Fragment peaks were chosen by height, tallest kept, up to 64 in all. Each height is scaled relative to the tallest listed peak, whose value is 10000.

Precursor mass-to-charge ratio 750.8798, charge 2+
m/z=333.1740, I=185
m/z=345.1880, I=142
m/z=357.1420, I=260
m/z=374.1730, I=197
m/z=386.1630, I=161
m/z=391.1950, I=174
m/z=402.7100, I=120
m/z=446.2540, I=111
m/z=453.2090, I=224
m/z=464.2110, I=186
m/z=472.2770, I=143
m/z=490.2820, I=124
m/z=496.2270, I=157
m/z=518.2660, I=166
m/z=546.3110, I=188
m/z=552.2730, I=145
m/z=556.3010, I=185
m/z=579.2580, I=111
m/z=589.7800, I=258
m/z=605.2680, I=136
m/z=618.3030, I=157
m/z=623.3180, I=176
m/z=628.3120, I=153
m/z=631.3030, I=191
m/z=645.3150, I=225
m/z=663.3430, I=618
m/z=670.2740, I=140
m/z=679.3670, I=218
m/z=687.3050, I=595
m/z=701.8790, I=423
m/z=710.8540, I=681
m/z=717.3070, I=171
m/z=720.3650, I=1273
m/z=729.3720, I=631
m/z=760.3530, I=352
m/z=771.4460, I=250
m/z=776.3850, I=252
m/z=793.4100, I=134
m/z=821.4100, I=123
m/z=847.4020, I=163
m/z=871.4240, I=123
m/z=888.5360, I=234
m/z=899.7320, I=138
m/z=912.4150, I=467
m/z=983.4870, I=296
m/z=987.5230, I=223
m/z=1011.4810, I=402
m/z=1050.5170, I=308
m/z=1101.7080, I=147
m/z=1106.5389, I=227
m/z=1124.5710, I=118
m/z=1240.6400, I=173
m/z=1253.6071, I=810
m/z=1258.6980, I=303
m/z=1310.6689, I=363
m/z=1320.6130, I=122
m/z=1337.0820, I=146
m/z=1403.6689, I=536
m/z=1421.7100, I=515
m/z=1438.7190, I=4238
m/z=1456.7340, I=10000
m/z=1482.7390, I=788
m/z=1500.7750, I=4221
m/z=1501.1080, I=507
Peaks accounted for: y4 (490.2820); b5 (670.2740); b7 +NK (912.4150); b8 +V (1011.4810); b9 +L (1124.5710); b10 +E (1253.6071); y4-H2O (472.2770); b9-H2O (1106.5389); b10-H2O 2+ (618.3030); a3 (386.1630); a8 (983.4870)
Best hit: FLEQQNKVLETK, carrying an aluminium ion in place of three protons (+23.958 Da) at an undetermined site
Confidence in the match: 0.40

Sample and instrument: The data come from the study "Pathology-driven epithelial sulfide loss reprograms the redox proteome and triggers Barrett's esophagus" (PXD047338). Species: Homo sapiens. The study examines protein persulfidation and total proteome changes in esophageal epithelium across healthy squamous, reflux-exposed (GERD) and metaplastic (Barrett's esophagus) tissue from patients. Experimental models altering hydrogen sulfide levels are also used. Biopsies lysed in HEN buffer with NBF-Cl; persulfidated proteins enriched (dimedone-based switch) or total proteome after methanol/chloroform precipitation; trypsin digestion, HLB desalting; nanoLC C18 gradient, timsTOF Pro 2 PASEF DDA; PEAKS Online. Conditions of this sample: material: esophageal biopsy. The proteins had been digested by trypsin. Spectra were acquired on timsTOF Pro 2.